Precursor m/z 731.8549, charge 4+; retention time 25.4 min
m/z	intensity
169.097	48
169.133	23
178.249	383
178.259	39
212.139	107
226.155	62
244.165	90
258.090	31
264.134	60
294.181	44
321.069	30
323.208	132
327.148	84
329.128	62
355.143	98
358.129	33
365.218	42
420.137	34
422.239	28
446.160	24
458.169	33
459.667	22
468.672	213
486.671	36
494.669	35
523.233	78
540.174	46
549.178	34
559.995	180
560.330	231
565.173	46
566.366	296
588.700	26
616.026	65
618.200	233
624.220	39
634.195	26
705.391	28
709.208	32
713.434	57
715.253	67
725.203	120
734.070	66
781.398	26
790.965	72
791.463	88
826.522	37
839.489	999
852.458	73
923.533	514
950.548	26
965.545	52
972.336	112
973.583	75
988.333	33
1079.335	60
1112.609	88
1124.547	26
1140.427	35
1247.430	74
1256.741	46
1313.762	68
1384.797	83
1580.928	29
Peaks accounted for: 169.10 = int PA | 226.16 = y2-H2O | 244.17 = y2 | 258.09 = int C(cam)P | 294.18 = int PPV | 321.07 = b2 | 323.21 = int PPK | 329.13 = int C(cam)PA | 365.22 = int APPV | 420.14 = b3 | 422.24 = int PPVAG | 549.18 = b4 | 560.00 = y16(3+) | 560.33 = y16(3+) 13C | 566.37 = y5 | 616.03 = y18(3+) | 709.21 = b5 | 713.43 = y6 | 790.97 = y15(2+) | 791.46 = y15(2+) 13C | 826.52 = y7 | 839.49 = y16(2+) | 923.53 = y18(2+) | 973.58 = y8 | 1079.34 = b8 | 1247.43 = b10 | 1256.74 = y11 | 1313.76 = y12 | 1384.80 = y13 | 1580.93 = y15
Putative IDs:
1. C(cam)C(cam)VEC(cam)PP(ox)C(cam)PAPPVAGPSVFLFPPKPK	35%
2. C(cam)C(cam)VEC(cam)P(ox)PC(cam)PAPPVAGPSVFLFPPKPK	35%
The peaks do not settle the modification site.
Measured neutral mass: 2923.390 Da

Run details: The sample was taken from Homo sapiens. Sample conditions: material: blood plasma IgG; clinical group: healthy control. Protease for the digest: trypsin. Tandem mass spectra were obtained on Orbitrap Fusion Lumos by means of HCD fragmentation.